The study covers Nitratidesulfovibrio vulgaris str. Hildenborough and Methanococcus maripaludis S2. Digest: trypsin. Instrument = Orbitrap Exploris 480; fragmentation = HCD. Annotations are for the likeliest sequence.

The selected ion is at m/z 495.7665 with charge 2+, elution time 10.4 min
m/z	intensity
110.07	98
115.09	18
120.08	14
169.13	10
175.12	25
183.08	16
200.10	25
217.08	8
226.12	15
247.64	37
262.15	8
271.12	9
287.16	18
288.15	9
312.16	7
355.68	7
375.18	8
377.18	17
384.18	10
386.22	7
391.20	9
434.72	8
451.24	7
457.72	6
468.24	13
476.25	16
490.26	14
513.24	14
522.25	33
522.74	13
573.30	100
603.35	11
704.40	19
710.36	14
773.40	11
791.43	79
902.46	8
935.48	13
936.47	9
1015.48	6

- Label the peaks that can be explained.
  {"175.12": "y1 +R", "262.15": "y2 +S", "391.20": "y3 +E", "490.26": "y4 +V", "603.35": "y5 +L", "704.40": "y6 +T", "791.43": "y7 +S", "200.10": "b2 +AQ", "902.46": "y8-NH3", "451.24": "y8-H2O^2", "183.08": "b2-NH3"}

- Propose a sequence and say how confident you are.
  {"AQSTLVESR": "firm"}

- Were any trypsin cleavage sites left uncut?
  Zero.